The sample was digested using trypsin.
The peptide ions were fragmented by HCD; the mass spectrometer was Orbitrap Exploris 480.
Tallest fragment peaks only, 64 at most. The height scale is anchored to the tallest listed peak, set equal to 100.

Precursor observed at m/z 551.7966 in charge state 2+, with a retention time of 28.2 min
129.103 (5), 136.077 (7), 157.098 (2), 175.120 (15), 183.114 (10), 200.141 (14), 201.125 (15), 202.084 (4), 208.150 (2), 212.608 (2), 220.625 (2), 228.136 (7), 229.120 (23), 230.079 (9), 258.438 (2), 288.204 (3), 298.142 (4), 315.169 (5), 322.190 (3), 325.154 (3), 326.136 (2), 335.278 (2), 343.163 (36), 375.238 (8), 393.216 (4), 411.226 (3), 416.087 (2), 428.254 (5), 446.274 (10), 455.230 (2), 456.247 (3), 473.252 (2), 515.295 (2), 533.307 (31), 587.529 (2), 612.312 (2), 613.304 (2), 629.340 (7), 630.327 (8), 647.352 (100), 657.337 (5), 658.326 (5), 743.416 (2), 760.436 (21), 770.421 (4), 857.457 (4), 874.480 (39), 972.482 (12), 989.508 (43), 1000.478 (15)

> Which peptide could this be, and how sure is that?
IDNINSASIR
Estimated probability: 99%
Runners-up: -

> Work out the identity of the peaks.
y1+ = 175.120 | internal NI-CO = 200.141 | a2+ = 201.125 | internal NS = 202.084 | internal NI = 228.136 | b2+ = 229.120 | internal DN = 230.079 | y2+ = 288.204 | a3+ = 315.169 | b3-H2O+ = 325.154 | b3-NH3+ = 326.136 | b3+ = 343.163 | y3+ = 375.238 | a4+ = 428.254 | y4+ = 446.274 | b4+ = 456.247 | y5-H2O+ = 515.295 | y5+ = 533.307 | y6-H2O+ = 629.340 | y6-NH3+ = 630.327 | y6+ = 647.352 | y7-NH3+ = 743.416 | y7+ = 760.436 | y8-NH3+ = 857.457 | y8+ = 874.480 | y9-NH3+ = 972.482 | y9+ = 989.508

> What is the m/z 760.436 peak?
m/z 760.436 = y7+; the last 7 residues (INSASIR), charge 1+.

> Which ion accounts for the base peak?
Peak at m/z 647.352, assigned y6+: the last 6 residues (NSASIR), charge 1+.